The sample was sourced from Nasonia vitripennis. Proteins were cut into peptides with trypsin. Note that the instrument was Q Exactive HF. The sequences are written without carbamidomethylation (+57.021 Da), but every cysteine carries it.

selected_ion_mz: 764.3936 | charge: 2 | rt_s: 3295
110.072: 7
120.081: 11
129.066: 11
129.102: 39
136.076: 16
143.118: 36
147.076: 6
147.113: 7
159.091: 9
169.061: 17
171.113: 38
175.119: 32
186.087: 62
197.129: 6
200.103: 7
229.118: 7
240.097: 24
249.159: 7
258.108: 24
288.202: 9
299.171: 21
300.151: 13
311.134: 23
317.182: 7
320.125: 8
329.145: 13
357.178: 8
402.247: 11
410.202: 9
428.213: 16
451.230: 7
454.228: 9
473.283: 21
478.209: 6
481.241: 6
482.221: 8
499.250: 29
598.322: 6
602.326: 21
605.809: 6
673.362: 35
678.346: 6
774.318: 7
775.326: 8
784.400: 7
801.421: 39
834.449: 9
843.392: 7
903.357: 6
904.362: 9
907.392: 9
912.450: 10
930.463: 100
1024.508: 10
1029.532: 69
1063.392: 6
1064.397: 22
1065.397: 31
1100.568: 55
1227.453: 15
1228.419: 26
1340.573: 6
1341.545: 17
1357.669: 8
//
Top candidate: AVEQAVEQAEANIR
Assignment confidence: 0.99
Calculated monoisotopic mass: 1526.7689 Da | Error: +2.5 ppm | Cleavages seen: 11 of 13
Identified fragments:
ion	m/z
a2	143.118
b2	171.113
y1	175.119
int QA	200.103
int VE	229.118
int EQ-H2O	240.097
int EQ	258.108
y2	288.202
int EQA-H2O	311.134
int EQA	329.145
int VEQ	357.178
y3	402.247
b4-H2O	410.202
b4	428.213
y4	473.283
b5-H2O	481.241
b5-NH3	482.221
b5	499.250
b6	598.322
y5	602.326
y11-H2O^2	605.809
y6	673.362
y7-NH3	784.400
y7	801.421
y8-H2O	912.450
y8	930.463
y9	1029.532
y10	1100.568
y12	1357.669
Looks chimeric with: GQLYCEYCFER/2 at m/z 762.81, with b2 186.087, b3 299.171, y3 451.230, y5 774.318, y7 1063.392